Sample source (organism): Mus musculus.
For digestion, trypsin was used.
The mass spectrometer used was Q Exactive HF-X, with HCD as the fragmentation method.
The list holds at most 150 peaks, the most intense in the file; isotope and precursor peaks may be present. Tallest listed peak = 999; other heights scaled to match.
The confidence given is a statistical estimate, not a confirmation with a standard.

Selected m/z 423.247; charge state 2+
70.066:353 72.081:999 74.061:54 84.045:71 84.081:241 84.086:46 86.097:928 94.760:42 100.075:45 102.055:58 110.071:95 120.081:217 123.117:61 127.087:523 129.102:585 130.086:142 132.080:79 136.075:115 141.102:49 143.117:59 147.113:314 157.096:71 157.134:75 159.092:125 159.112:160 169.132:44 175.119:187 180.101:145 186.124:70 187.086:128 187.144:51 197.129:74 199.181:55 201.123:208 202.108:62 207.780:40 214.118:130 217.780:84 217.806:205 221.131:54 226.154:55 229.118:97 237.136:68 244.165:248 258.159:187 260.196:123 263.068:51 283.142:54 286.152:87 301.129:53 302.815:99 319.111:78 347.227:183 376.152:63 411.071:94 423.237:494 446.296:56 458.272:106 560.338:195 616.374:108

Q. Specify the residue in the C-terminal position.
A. K = lysine.

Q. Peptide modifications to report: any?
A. Nope.

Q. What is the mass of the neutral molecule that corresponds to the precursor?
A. 844.479 Da; that is (m/z − 1.00728) times 2.

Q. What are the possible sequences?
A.
1) VWNVSLK [secure]

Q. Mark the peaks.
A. 72.081 [immonium V], 84.081 [immonium K-NH3], 86.097 [immonium L/I], 129.102 [y1-H2O], 130.086 [y1-NH3], 147.113 [y1], 159.092 [immonium W], 258.159 [a2], 260.196 [y2], 286.152 [b2], 347.227 [y3], 446.296 [y4], 560.338 [y5]

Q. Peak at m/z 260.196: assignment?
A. Peak m/z 260.196 -> y2: the last 2 residues (LK), charge 1+.

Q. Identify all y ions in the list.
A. y1, y2, y3, y4 and y5.